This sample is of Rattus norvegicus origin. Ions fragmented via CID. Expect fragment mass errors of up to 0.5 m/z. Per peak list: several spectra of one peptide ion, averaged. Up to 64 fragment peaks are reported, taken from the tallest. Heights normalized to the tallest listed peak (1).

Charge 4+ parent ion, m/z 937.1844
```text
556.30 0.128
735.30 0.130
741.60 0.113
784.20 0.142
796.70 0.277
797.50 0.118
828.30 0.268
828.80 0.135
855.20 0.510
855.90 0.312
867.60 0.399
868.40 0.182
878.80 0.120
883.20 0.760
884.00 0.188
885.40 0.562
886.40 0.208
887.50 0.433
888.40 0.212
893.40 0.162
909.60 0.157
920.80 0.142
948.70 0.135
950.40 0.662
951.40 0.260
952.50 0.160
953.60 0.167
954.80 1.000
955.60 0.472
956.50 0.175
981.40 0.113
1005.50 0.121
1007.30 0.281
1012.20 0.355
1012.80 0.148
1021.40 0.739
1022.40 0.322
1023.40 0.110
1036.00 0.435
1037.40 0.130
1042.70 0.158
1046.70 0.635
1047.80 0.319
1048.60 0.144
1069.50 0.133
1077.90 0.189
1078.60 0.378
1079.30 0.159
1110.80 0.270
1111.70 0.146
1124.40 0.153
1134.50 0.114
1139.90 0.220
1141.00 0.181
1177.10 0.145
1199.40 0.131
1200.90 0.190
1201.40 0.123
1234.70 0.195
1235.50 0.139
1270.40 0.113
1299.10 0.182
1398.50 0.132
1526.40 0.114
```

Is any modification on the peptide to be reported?
No.

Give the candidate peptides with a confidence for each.
AEEPSKAGDAPSEEKKGEGDAAPSEEKAGSAETESAAK (prob. 99%)

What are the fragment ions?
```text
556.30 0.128 [unknown]
735.30 0.130 [y7]
741.60 0.113 [unknown]
784.20 0.142 [unknown]
796.70 0.277 [unknown]
797.50 0.118 [unknown]
828.30 0.268 [unknown]
828.80 0.135 [unknown]
855.20 0.510 [unknown]
855.90 0.312 [unknown]
867.60 0.399 [y18^2]
868.40 0.182 [unknown]
878.80 0.120 [unknown]
883.20 0.760 [unknown]
884.00 0.188 [unknown]
885.40 0.562 [b9]
886.40 0.208 [b9 isotope]
887.50 0.433 [unknown]
888.40 0.212 [unknown]
893.40 0.162 [y9]
909.60 0.157 [unknown]
920.80 0.142 [b18^2]
948.70 0.135 [unknown]
950.40 0.662 [y10]
951.40 0.260 [y10 isotope]
952.50 0.160 [unknown]
953.60 0.167 [y20^2]
954.80 1.000 [y29^3]
955.60 0.472 [unknown]
956.50 0.175 [unknown]
981.40 0.113 [unknown]
1005.50 0.121 [unknown]
1007.30 0.281 [b20^2]
1012.20 0.355 [y31^3]
1012.80 0.148 [unknown]
1021.40 0.739 [y11]
1022.40 0.322 [y11 isotope]
1023.40 0.110 [unknown]
1036.00 0.435 [unknown]
1037.40 0.130 [unknown]
1042.70 0.158 [b21^2]
1046.70 0.635 [y22^2]
1047.80 0.319 [unknown]
1048.60 0.144 [unknown]
1069.50 0.133 [unknown]
1077.90 0.189 [b22^2]
1078.60 0.378 [unknown]
1079.30 0.159 [unknown]
1110.80 0.270 [y23^2]
1111.70 0.146 [unknown]
1124.40 0.153 [b34^3]
1134.50 0.114 [unknown]
1139.90 0.220 [unknown]
1141.00 0.181 [unknown]
1177.10 0.145 [unknown]
1199.40 0.131 [unknown]
1200.90 0.190 [unknown]
1201.40 0.123 [unknown]
1234.70 0.195 [b25^2]
1235.50 0.139 [unknown]
1270.40 0.113 [unknown]
1299.10 0.182 [b26^2]
1398.50 0.132 [b14]
1526.40 0.114 [unknown]
```

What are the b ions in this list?
b9, b14, b18, b20, b21, b22, b25, b26 and b34.